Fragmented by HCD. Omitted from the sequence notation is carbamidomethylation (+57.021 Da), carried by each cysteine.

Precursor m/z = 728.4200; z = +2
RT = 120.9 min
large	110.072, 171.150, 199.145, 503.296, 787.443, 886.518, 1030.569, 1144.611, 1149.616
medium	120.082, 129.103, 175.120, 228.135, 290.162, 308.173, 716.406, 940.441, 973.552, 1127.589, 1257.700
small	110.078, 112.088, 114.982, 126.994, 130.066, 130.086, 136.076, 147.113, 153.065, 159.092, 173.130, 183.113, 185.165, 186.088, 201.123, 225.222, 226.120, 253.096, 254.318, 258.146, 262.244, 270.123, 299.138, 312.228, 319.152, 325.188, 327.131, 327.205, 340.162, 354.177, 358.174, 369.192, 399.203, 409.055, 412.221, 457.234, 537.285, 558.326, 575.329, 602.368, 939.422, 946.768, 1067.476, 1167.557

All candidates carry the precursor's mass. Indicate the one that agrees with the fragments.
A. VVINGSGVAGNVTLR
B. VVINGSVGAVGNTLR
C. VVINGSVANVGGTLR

Select C (VVINGSVANVGGTLR). Totals of matched b and y ions: 9 for A, 10 for B and 12 for C.

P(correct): 0.99
Interpreted peaks: 199.145 b2; 787.443 y8; 1144.611 y12; 171.150 a2; 1030.569 y11; 503.296 y5; 886.518 y9; 716.406 y7; 228.135 int. IN; 175.120 y1; 1257.700 y13; 1127.589 y12-NH3; 973.552 y10; 602.368 y6; 312.228 b3; 186.088 int. AN; 358.174 int. NGSV; 327.205 int. VIN; 258.146 int. SVA; 112.088 R-NH3 immonium